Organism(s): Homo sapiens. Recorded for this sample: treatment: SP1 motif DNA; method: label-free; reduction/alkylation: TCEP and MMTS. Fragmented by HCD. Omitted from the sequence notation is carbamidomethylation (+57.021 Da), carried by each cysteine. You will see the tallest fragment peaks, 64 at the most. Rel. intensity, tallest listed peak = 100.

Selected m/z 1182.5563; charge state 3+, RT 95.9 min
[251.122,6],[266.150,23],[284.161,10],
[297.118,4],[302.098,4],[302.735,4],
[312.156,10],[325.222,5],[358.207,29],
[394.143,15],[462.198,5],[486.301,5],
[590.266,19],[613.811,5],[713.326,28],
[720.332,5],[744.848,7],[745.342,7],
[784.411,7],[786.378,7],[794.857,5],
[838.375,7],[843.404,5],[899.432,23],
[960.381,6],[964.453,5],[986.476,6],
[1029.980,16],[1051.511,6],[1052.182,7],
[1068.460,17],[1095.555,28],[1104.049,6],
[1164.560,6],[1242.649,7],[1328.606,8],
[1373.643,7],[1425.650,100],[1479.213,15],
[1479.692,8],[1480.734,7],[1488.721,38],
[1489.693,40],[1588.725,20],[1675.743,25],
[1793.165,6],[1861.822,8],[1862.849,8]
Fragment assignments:
- 251.12: a2
- 266.15: PVS-H2O internal
- 284.16: PVS internal
- 312.16: DPV internal
- 325.22: PVK internal
- 358.21: y3
- 394.14: b3
- 462.20: YPSN internal
- 486.30: y4
- 590.27: b5
- 713.33: y12(2+)
- 744.85: b13(2+)
- 745.34: b13(2+) isotope
- 786.38: b7
- 794.86: y13(2+)
- 838.38: y14(2+)
- 964.45: y8
- 1051.51: y28(3+)
- 1328.61: y11
- 1373.64: b12
- 1425.65: y12
- 1588.73: y13
- 1675.74: y14
- 1861.82: y16
Sequences that fit:
* MFDPVPVKQEAMDPVSVSYPSNYMESMKPNK [90%]
Chemical formula: C156H241N37O49S4 | Monoisotopic mass: 3544.6387 Da | Share of listed intensity explained: 57% | Bonds covered: 13 of 30 | Source protein: Krueppel-like factor 3 (KLF3, P57682) | Protein positions: 3-33 | Organism: Homo sapiens | Neutral mass: 3544.647 Da | Order taken from the database: M1-D3, P4-V5, P6-V7, K8-M12, P14-V15, S16-V17, S21-Y23, M24-M27, P29-K31